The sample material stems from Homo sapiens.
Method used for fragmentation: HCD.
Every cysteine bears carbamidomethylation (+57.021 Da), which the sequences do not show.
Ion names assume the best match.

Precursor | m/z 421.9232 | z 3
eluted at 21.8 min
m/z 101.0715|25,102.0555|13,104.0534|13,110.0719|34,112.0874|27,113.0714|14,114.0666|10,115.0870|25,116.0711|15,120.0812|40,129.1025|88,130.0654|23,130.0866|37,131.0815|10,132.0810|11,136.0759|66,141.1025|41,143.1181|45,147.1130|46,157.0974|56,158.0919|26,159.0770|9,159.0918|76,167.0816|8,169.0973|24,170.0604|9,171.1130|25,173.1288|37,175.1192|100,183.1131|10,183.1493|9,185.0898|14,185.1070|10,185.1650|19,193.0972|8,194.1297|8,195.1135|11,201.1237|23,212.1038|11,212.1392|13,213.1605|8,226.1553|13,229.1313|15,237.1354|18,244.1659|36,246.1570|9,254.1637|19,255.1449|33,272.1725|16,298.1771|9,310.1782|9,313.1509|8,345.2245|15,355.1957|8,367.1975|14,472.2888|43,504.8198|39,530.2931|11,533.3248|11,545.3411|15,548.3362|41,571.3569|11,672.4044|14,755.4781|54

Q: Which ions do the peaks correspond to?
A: 175.12 is y1 +R | 246.16 is y2 +A | 345.22 is y3 +V | 545.34 is y5 +SL | 755.48 is y7 +PL | 504.82 is y9++ +PR | 548.34 is y10++ +S | 169.10 is b2 +AP | 255.14 is b5++ +SPR | 158.09 is y1-NH3 | 229.13 is y2-NH3 | 141.10 is a2 | 298.18 is internal PLS | 112.09 is imm. R-NH3

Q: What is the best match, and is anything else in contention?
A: APSPRPLSLVAR - 0.99

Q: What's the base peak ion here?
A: The peak at m/z 175.1192 belongs to y1, i.e. the last residue (R), charge 1+.

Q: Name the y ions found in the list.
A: y1, y2, y3, y5, y7, y9 and y10.

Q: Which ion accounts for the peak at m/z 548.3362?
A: m/z 548.3362 represents y10++, namely the last 10 residues (SPRPLSLVAR), charge 2+.